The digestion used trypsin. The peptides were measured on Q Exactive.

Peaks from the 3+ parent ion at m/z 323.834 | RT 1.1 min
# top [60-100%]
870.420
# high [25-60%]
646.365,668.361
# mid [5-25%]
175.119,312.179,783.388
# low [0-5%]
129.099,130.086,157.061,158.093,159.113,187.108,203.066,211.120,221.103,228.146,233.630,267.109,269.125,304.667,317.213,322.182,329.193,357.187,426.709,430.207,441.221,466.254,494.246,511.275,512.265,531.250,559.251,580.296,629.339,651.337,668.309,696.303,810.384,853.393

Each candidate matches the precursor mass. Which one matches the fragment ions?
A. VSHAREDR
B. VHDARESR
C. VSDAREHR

Select C (VSDAREHR).

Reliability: almost certain
Peak labels:
  158.093 y1-NH3
  159.113 a2
  175.119 y1
  187.108 b2
  203.066 internal-SD
  228.146 internal-AR
  267.109 internal-EH
  312.179 y2
  357.187 internal-ARE
  426.709 y7-H2O²⁺
  430.207 internal-SDAR
  441.221 y3
  494.246 internal-AREH
  580.296 y4-NH3
  651.337 y5-NH3
  668.361 y5
  783.388 y6
  853.393 y7-NH3
  870.420 y7